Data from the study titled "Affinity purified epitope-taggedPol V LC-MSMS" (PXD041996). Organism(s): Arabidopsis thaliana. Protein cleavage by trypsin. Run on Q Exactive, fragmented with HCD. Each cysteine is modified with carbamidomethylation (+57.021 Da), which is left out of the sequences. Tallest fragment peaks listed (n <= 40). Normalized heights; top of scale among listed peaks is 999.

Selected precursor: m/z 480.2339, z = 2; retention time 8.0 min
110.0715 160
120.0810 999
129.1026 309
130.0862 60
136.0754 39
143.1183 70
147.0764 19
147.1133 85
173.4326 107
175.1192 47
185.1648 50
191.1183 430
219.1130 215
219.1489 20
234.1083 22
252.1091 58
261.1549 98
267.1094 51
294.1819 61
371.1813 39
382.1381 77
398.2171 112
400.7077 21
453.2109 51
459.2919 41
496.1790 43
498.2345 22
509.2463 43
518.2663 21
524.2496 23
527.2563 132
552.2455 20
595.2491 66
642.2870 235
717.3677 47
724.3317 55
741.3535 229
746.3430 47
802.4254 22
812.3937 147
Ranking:
1. FAVDEHNK [very high]
Intensity explained: 81% | Cleavages seen: 7 of 7 | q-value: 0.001 | Order not fixed by the main ion series: none
Peak labels: 147.1133 -> y1 +K, 261.1549 -> y2 +N, 398.2171 -> y3 +H, 527.2563 -> y4 +E, 642.2870 -> y5 +D, 741.3535 -> y6 +V, 371.1813 -> y6(2+), 812.3937 -> y7 +A, 219.1130 -> b2 +FA, 129.1026 -> y1-18, 130.0862 -> y1-17, 509.2463 -> y4-18, 724.3317 -> y6-17, 191.1183 -> a2, 252.1091 -> internal HN, 267.1094 -> internal EH, 382.1381 -> internal DEH, 496.1790 -> internal DEHN, 110.0715 -> immonium H, 120.0810 -> immonium F